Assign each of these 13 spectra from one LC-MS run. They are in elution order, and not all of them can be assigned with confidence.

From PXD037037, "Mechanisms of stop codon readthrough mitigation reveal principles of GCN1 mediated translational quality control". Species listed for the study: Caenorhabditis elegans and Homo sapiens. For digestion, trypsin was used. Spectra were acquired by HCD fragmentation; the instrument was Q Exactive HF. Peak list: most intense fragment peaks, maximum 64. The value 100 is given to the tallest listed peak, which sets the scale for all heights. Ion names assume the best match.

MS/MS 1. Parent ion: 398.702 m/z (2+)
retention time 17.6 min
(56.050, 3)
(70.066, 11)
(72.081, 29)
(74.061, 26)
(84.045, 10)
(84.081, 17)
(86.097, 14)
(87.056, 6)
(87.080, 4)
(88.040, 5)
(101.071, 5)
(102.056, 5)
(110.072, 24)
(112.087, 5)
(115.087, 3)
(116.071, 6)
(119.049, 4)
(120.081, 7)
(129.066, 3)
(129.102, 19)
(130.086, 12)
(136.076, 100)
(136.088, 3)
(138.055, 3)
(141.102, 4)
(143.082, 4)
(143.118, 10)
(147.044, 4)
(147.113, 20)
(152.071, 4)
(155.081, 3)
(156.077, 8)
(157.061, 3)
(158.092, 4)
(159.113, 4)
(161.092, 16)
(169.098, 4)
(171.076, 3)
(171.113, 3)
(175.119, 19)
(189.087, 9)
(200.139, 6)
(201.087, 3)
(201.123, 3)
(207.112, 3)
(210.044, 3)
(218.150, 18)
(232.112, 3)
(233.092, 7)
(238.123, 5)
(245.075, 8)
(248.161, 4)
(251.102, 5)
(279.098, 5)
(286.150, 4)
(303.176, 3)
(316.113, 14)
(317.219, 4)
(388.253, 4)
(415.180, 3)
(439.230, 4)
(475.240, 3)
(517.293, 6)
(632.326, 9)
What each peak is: imm(V) = 72.081; imm(E-H2O) = 84.045; imm(K-NH3) = 84.081; imm(D) = 88.040; imm(E) = 102.056; y1-H2O = 129.102; y1-NH3 = 130.086; imm(Y) = 136.076; y1 = 147.113; y2-H2O = 200.139; y2-NH3 = 201.123; y2 = 218.150; a2 = 251.102; b2 = 279.098; internal DEA = 316.113; y3 = 317.219; y4 = 388.253; internal DEAV = 415.180; y5 = 517.293; y6 = 632.326
Interpretation: YDEAVAK picked at isotope +1
ID confidence: confident, 99%
Monoisotopic mass: 794.3810 Da; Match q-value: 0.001; Observed mass: 795.389 Da (M+1 peak)

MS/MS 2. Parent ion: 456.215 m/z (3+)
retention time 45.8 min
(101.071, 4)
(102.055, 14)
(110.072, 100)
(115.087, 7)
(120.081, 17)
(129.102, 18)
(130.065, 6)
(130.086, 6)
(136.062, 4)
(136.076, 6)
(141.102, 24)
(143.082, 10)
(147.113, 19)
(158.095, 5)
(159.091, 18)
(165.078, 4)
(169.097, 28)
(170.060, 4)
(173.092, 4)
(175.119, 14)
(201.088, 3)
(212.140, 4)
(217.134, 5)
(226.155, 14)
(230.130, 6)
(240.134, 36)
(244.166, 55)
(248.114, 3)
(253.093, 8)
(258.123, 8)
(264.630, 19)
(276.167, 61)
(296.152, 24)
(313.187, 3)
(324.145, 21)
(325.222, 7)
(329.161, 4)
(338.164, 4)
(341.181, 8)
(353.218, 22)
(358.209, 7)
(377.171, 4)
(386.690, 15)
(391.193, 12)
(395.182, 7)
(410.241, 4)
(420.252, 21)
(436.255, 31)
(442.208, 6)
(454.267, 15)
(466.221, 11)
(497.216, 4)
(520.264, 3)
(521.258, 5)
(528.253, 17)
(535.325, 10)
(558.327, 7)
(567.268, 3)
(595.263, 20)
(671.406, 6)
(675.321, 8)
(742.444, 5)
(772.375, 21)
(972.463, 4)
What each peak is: imm(E) = 102.055; imm(H) = 110.072; internal AA-CO = 115.087; imm(F) = 120.081; internal AA = 143.082; imm(W) = 159.091; internal AE-CO = 173.092; y1 = 175.119; internal AE = 201.088; internal WA-CO = 230.130; internal HD = 253.093; internal WA = 258.123; y4^2+ = 264.630; y2 = 276.167; a2 = 296.152; b2 = 324.145; y5-H2O^2+ = 329.161; y5^2+ = 338.164; b3-H2O = 377.171; y6^2+ = 386.690; y3 = 391.193; b3 = 395.182; y7-H2O^2+ = 442.208; b4 = 466.221; internal PFHD = 497.216; y4 = 528.253; a5 = 567.268; b5 = 595.263; y5 = 675.321; y6 = 772.375
Interpretation: HWAAEPFHDTR
ID confidence: confident, 99%
Monoisotopic mass: 1365.6214 Da; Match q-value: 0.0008; Observed mass: 1365.623 Da; Termini: one end was not made by the enzyme

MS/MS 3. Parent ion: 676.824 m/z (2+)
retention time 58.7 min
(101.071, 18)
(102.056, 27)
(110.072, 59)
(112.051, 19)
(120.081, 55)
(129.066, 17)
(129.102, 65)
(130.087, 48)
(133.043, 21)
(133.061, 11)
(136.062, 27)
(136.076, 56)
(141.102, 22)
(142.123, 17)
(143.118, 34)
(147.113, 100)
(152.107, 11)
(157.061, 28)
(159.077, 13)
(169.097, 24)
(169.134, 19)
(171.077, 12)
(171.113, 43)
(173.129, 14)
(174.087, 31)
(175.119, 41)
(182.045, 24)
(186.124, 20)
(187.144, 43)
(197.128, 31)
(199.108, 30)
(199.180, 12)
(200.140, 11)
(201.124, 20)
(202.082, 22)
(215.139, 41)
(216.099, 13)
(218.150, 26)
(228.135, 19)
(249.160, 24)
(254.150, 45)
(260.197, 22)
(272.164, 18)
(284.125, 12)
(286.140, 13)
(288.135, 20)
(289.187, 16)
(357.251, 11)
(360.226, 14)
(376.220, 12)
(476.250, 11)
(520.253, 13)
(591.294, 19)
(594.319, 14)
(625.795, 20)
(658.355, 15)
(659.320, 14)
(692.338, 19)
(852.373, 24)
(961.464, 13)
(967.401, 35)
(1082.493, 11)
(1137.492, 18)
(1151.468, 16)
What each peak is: y1-H2O = 129.102; y1-NH3 = 130.087; imm(C(cam)) = 133.043; y1 = 147.113; a2 = 187.144; b2-H2O = 197.128; y2-H2O = 200.140; y2-NH3 = 201.124; b2 = 215.139; y2 = 218.150; b3-H2O = 254.150; b3 = 272.164; internal GLD = 286.140; y3 = 289.187; y4 = 360.226; y5 = 520.253; y6 = 591.294; y7 = 692.338; y8 = 852.373; y9 = 967.401; y11 = 1137.492
Interpretation: LTGLDC(+57.02)TAC(+57.02)AAAK picked at isotope +1
ID confidence: confident, 99%
Monoisotopic mass: 1350.6272 Da; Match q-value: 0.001; Observed mass: 1351.633 Da (M+1 peak)

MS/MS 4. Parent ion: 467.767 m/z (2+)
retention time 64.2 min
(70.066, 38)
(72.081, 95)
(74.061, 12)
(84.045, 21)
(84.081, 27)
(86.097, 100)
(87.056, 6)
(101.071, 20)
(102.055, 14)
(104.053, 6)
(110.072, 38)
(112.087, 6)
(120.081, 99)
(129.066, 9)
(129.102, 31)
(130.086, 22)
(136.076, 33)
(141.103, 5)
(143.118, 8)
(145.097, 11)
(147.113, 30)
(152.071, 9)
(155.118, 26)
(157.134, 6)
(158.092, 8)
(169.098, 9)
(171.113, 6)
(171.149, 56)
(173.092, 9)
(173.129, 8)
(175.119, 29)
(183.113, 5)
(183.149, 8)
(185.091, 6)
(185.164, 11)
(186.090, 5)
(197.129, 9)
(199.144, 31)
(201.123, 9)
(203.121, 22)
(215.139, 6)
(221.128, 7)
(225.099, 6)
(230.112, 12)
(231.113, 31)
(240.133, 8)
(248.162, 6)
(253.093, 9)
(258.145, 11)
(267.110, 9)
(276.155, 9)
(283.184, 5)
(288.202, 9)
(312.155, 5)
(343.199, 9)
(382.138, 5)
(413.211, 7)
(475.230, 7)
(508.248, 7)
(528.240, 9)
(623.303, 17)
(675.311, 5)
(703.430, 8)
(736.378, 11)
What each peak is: imm(P) = 70.066; imm(V) = 72.081; imm(E-H2O) = 84.045; imm(K-NH3) = 84.081; imm(L/I) = 86.097; imm(E) = 102.055; y1-H2O = 129.102; y1-NH3 = 130.086; imm(Y) = 136.076; y1 = 147.113; a2 = 171.149; internal PS = 185.091; b2 = 199.144; y2-H2O = 258.145; y2 = 276.155; y5^2+ = 312.155; y5 = 623.303
Interpretation: VVLPSYEK
ID confidence: possible, 50%
Other possibilities: another sequence or form (possible, 50%)
Observed mass: 933.519 Da

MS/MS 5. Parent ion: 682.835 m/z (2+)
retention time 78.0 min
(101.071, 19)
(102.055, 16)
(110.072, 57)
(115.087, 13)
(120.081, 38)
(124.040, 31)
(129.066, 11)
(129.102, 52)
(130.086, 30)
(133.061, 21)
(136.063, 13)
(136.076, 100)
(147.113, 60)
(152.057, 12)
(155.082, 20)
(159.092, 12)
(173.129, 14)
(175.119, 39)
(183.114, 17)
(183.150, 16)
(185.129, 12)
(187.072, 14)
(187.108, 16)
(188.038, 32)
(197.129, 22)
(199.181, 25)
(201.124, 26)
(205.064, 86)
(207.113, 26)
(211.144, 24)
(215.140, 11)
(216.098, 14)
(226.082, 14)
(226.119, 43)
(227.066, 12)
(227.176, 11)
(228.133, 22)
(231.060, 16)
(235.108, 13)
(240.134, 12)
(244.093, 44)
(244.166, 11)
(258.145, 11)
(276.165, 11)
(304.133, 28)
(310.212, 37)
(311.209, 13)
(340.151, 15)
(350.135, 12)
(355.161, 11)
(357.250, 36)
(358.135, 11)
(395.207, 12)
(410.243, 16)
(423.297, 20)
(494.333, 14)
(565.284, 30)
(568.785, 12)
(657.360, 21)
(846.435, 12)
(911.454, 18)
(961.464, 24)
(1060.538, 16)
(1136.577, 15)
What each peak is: imm(E) = 102.055; y1-H2O = 129.102; y1-NH3 = 130.086; y1 = 147.113; b2 = 205.064; b3-CH4SO = 240.134; b3 = 304.133; y3 = 357.250; y8 = 846.435; y9 = 961.464; y10 = 1060.538
Interpretation: GM(+15.99)VVDAMTGEPIK picked at isotope +1
ID confidence: confident, 99%
Monoisotopic mass: 1362.6523 Da; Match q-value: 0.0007; Observed mass: 1363.655 Da (M+1 peak)

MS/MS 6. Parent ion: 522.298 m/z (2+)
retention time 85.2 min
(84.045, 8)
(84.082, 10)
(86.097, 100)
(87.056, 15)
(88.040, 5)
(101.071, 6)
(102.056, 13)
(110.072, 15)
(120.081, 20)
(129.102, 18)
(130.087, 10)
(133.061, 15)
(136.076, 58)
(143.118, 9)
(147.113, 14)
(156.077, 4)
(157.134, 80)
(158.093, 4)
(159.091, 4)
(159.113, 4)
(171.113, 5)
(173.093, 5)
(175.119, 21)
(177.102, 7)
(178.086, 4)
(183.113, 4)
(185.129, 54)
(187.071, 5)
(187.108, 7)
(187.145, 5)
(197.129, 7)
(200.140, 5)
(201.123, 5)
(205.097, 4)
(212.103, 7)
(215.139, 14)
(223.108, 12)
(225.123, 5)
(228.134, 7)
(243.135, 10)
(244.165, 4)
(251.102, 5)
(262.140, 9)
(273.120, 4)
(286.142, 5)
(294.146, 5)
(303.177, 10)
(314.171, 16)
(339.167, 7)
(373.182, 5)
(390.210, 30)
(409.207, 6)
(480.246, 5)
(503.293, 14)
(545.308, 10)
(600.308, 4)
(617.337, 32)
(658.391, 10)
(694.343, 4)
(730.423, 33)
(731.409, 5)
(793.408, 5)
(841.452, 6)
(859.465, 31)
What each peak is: imm(E-H2O) = 84.045; imm(L/I) = 86.097; imm(N) = 87.056; imm(E) = 102.056; a2 = 157.134; y1-NH3 = 158.093; y1 = 175.119; internal IS-H2O = 183.113; b2 = 185.129; internal LN-CO = 200.140; internal IS = 201.123; internal LE-CO = 215.139; internal LE-H2O = 225.123; internal LN = 228.134; internal LE = 243.135; y3 = 303.177; b3 = 314.171; y4-NH3 = 373.182; y4 = 390.210; y5 = 503.293; y6-NH3 = 600.308; y6 = 617.337; y7 = 730.423; y8-H2O = 841.452; y8 = 859.465
Interpretation: ALELNISGAR
ID confidence: confident, 99%
Monoisotopic mass: 1042.5771 Da; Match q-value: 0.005; Observed mass: 1042.581 Da; Termini: one end was not made by the enzyme

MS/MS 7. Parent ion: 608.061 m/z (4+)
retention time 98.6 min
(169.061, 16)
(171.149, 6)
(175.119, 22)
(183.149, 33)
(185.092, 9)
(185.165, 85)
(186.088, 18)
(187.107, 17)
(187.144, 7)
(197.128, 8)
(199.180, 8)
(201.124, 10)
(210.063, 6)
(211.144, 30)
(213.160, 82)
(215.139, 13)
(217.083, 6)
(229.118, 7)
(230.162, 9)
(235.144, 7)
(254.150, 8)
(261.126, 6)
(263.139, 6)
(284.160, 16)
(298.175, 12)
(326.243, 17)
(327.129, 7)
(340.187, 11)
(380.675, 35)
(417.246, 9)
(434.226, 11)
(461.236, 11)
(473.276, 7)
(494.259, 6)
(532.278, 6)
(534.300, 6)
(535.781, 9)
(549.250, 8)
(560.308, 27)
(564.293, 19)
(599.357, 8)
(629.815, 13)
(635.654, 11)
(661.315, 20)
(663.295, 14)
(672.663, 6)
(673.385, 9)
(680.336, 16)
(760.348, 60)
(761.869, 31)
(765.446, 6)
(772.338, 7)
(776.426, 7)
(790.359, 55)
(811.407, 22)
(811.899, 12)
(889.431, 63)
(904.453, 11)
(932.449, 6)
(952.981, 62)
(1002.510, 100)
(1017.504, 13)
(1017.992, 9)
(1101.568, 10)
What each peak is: b2-NH3 = 169.061; y1 = 175.119; b2 = 186.088; internal PLE = 340.187; b9^2+ = 535.781; y10^2+ = 564.293; y11^2+ = 629.815; y16^3+ = 635.654; b12^2+ = 680.336; y13^2+ = 761.869; y14^2+ = 811.407; y15^2+ = 904.453; y16^2+ = 952.981; y17^2+ = 1017.504
Interpretation: GQPLEPK(+58.01)VYTMGPPREELSSR
ID confidence: likely, 75%
Other possibilities: another sequence or form (unlikely, 25%)
Observed mass: 2428.215 Da

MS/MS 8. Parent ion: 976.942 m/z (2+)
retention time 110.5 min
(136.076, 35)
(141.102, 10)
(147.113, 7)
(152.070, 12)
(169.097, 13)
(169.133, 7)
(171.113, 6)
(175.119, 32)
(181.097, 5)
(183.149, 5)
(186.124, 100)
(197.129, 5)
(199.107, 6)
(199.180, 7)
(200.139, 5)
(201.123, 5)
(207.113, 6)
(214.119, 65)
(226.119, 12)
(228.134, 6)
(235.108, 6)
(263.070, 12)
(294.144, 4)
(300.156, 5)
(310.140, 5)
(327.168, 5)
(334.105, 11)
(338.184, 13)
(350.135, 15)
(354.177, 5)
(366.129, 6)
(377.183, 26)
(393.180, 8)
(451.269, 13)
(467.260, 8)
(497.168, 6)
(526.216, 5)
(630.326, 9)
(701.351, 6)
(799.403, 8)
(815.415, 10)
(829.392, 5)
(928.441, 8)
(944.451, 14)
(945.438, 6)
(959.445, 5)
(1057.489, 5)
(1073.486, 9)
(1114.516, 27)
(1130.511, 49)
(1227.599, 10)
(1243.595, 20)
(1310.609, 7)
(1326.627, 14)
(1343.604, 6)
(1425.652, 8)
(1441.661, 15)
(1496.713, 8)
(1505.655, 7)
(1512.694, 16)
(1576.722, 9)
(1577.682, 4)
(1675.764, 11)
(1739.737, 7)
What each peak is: imm(Y) = 136.076; internal LG = 171.113; y1 = 175.119; a2 = 186.124; internal YA-CO = 207.113; b2 = 214.119; internal YA = 235.108; internal LGE = 300.156; y2 = 338.184; internal YAD = 350.135; b3 = 377.183; y3 = 451.269; y6 = 799.403; y7 = 928.441; y8 = 1057.489; y9 = 1114.516; y10 = 1227.599; y12 = 1505.655; y13 = 1576.722; y14 = 1739.737
Interpretation: NVYADM(+31.99)LGEENAYLYR
ID confidence: probable, 90%
Monoisotopic mass: 1951.8622 Da; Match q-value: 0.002; Observed mass: 1951.869 Da

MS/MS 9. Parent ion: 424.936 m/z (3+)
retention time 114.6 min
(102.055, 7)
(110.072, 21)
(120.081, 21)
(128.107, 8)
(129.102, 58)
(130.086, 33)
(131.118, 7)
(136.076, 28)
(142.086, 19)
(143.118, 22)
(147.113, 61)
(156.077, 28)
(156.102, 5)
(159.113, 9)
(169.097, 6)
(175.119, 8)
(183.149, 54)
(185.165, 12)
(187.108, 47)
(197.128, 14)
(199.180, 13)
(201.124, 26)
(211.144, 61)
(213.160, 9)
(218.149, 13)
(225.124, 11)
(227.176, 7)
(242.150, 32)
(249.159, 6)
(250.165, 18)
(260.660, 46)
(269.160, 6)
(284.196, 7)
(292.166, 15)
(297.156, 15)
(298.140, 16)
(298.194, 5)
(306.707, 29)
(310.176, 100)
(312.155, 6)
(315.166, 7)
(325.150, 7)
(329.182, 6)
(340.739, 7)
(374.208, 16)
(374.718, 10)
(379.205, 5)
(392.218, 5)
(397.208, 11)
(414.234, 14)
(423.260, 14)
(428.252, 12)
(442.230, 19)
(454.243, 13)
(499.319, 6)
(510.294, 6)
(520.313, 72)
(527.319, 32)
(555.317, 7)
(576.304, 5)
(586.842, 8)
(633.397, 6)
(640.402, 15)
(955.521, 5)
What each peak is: y1-H2O = 129.102; y1-NH3 = 130.086; imm(Y) = 136.076; y1 = 147.113; b2-NH3 = 225.124; b2 = 242.150; y4^2+ = 260.660; y2-H2O = 292.166; y2 = 310.176; internal PIY = 374.208; internal QK(+58.01)V = 414.234; y3 = 423.260; b3 = 428.252; b4-NH3 = 510.294; y4 = 520.313; b4 = 527.319; y5 = 633.397; b5 = 640.402
Interpretation: IQK(+58.01)VLLPIYK
ID confidence: likely, 75%
Other possibilities: another sequence or form (unlikely, 25%)
Observed mass: 1271.786 Da

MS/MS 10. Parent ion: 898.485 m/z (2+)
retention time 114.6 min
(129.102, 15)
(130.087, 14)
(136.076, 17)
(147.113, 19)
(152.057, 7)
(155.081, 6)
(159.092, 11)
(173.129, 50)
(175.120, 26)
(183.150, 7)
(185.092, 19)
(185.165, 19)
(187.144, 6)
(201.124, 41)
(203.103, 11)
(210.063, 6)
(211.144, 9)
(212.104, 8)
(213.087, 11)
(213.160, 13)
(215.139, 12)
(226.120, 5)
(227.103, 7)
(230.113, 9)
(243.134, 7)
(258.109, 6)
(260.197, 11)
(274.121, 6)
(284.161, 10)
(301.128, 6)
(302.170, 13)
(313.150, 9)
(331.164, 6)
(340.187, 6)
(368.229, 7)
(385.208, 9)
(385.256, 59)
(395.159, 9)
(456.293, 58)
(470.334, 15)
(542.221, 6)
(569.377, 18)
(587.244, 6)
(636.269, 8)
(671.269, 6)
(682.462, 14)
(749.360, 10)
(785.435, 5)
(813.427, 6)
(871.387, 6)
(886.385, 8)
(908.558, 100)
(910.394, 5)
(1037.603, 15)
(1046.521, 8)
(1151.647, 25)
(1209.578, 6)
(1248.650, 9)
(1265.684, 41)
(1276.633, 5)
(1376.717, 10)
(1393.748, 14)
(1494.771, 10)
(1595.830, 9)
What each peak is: a2 = 173.129; y1 = 175.120; internal PL-CO = 183.150; internal TT-H2O = 185.092; b2 = 201.124; internal TT = 203.103; internal PL = 211.144; internal TQ-H2O = 212.104; internal EL-CO = 215.139; internal EP = 227.103; internal TQ = 230.113; internal EL = 243.134; b3-H2O = 284.161; b3 = 302.170; internal TTQ-H2O = 313.150; internal TTQ = 331.164; internal PEL = 340.187; y3-NH3 = 368.229; b4-H2O = 385.208; y3 = 385.256; y4 = 456.293; y5 = 569.377; y6 = 682.462; b8-NH3 = 871.387; y8 = 908.558; y9 = 1037.603; y10 = 1151.647; b11-H2O = 1209.578; y11-NH3 = 1248.650; y11 = 1265.684; y12-NH3 = 1376.717; y12 = 1393.748; y14 = 1595.830
Interpretation: TVTTQNNEPELLAPLR
ID confidence: confident, 99%
Monoisotopic mass: 1794.9476 Da; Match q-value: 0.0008; Observed mass: 1794.955 Da; Termini: one end was not made by the enzyme

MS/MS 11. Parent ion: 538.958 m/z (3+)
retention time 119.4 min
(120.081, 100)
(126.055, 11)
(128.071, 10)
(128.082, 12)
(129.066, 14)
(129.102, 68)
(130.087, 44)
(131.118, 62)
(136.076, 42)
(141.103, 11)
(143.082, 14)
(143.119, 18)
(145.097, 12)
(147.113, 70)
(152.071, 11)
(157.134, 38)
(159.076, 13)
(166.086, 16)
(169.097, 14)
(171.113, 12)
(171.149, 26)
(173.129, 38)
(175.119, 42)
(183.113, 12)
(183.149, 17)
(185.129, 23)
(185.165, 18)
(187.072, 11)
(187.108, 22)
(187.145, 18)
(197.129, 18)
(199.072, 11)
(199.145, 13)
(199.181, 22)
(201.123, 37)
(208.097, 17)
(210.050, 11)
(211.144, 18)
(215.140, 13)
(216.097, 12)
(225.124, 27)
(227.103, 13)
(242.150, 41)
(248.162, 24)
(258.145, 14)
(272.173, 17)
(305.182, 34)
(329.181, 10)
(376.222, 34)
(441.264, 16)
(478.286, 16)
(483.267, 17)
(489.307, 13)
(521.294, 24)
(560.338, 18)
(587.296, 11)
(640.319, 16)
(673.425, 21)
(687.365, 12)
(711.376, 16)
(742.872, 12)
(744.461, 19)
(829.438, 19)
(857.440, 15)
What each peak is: y1-H2O = 129.102; y1-NH3 = 130.087; y1 = 147.113; b2-NH3 = 225.124; b2 = 242.150; y2 = 248.162; y3 = 305.182; b3 = 329.181; y4 = 376.222; y9^2+ = 441.264; y5 = 489.307; y6 = 560.338; y11^2+ = 587.296; y7 = 673.425; y13^2+ = 687.365; y14-NH3^2+ = 742.872; y8 = 744.461
Interpretation: IQSLM(+31.99)EHALAIAGTK
ID confidence: probable, 90%
Monoisotopic mass: 1613.8447 Da; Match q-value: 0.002; Observed mass: 1613.852 Da

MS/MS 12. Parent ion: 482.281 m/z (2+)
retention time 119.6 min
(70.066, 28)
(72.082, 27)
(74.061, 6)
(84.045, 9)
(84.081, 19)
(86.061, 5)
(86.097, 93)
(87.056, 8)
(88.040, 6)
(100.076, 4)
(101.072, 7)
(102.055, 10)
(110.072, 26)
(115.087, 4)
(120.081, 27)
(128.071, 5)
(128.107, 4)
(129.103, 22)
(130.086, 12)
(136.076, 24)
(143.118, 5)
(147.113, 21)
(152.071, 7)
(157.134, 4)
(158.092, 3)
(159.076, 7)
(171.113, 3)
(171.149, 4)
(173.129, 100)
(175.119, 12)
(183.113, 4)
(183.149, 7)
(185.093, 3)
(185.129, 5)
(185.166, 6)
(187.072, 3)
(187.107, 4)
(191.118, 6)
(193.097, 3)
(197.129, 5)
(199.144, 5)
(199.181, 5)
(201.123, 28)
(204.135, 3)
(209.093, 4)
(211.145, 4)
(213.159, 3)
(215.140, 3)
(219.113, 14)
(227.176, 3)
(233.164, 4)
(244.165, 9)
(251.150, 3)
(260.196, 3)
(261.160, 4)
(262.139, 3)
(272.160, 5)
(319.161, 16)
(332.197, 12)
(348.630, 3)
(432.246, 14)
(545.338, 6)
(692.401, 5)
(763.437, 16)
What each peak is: imm(K-NH3) = 84.081; imm(L/I) = 86.097; imm(D) = 88.040; imm(F) = 120.081; y1-H2O = 129.103; y1-NH3 = 130.086; internal LG-CO = 143.118; y1 = 147.113; internal IA-CO = 157.134; internal LG = 171.113; a2 = 173.129; b2-H2O = 183.113; internal IA = 185.129; internal AF-CO = 191.118; internal LL-CO = 199.181; b2 = 201.123; internal AF = 219.113; internal LL = 227.176; internal FL-CO = 233.164; a3 = 244.165; internal FL = 261.160; y2 = 262.139; b3 = 272.160; y3 = 319.161; internal IAF = 332.197; y4 = 432.246; y6 = 692.401; y7 = 763.437
Interpretation: SIAFLLGDK
ID confidence: confident, 99%
Monoisotopic mass: 962.5437 Da; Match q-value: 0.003; Observed mass: 962.547 Da; Termini: one end was not made by the enzyme

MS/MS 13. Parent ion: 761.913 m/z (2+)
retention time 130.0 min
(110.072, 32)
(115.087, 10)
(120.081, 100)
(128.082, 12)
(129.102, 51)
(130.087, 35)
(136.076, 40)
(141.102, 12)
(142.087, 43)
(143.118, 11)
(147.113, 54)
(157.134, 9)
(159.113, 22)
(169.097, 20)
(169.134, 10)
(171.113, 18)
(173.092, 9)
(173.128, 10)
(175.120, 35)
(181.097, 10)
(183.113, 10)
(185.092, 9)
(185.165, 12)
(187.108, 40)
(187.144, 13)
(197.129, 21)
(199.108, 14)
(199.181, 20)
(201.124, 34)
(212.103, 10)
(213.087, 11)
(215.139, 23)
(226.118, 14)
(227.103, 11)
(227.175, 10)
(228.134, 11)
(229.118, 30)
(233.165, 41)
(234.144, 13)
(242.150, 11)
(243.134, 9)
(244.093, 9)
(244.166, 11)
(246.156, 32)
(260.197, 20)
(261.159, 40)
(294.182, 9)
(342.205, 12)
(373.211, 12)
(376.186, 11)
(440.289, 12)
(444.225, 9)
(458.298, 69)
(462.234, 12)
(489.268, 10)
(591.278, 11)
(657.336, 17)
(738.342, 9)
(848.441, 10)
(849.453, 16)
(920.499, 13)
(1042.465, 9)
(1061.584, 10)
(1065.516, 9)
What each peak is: imm(F) = 120.081; y1-H2O = 129.102; y1-NH3 = 130.087; y1 = 147.113; a1 = 159.113; y2 = 260.197; internal EFV = 376.186; y4-H2O = 440.289; b3-H2O = 444.225; y4 = 458.298; b3 = 462.234; internal EFVL = 489.268; b4 = 591.278; b5 = 738.342; y9 = 1061.584; b8 = 1065.516
Interpretation: K(+58.01)FQEFVLDPTLK
ID confidence: likely, 75%
Other possibilities: another sequence or form (unlikely, 25%)
Observed mass: 1521.811 Da